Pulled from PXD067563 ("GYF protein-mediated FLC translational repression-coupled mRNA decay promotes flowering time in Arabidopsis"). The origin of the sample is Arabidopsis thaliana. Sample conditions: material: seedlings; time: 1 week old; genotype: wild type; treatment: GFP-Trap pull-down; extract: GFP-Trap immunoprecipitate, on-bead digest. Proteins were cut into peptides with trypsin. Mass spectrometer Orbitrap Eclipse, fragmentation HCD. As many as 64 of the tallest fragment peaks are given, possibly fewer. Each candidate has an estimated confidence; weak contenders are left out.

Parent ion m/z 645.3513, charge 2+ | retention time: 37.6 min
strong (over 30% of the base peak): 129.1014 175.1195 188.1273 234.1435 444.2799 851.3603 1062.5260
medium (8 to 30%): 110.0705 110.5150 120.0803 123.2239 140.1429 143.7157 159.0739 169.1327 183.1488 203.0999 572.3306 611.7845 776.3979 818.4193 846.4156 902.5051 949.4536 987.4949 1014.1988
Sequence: KVLMDMGAPISK, secure
Molecular formula: C56H100N14O16S2; Theoretical neutral mass: 1288.6883 Da; Residues the ladder does not order: K1-V2, M4-M6, G7-A8, P9-I10, S11-K12
Peaks accounted for:
mz,ion
129.1014,y1-H2O
234.1435,y2
444.2799,y4
572.3306,y6
818.4193,a8
846.4156,b8
949.4536,y9
1062.5260,y10